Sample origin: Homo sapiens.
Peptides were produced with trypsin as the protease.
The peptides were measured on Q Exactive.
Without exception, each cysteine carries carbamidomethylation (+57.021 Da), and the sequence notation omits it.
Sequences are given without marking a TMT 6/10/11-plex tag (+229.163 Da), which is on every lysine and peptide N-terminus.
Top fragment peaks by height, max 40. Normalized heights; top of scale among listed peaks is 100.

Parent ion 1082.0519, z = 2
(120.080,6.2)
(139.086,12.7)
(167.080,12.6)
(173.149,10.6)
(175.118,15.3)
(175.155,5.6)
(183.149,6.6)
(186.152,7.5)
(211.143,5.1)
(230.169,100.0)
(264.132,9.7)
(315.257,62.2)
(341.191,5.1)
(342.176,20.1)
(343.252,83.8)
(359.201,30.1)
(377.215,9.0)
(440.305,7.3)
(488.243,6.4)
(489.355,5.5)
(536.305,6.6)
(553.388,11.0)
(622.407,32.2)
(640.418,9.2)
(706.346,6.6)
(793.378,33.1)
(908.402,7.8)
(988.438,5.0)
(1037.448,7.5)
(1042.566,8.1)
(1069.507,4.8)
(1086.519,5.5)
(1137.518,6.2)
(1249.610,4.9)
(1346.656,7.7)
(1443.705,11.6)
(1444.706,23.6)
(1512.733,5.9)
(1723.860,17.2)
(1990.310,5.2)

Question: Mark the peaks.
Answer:
175.118 → y1
359.201 → y3
488.243 → y4
706.346 → y6
793.378 → y7
908.402 → y8
1037.448 → y9
1346.656 → y12
1443.705 → y13
343.252 → b1
440.305 → b2
553.388 → b3
341.191 → y3-H2O
342.176 → y3-NH3
1512.733 → y14-H3PO4
622.407 → b4-H3PO4
315.257 → a1
183.149 → PL-CO internal
211.143 → PL internal
536.305 → PPLVE internal
120.080 → immonium F
230.169 → tag ion

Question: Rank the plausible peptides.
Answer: LPLS(+79.97)PPLVEDSAFEPSR
Confidence: 99%

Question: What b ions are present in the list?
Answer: b1, b2 and b3.

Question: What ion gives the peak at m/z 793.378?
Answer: It is y7 at m/z 793.378: the last 7 residues (SAFEPSR), charge 1+.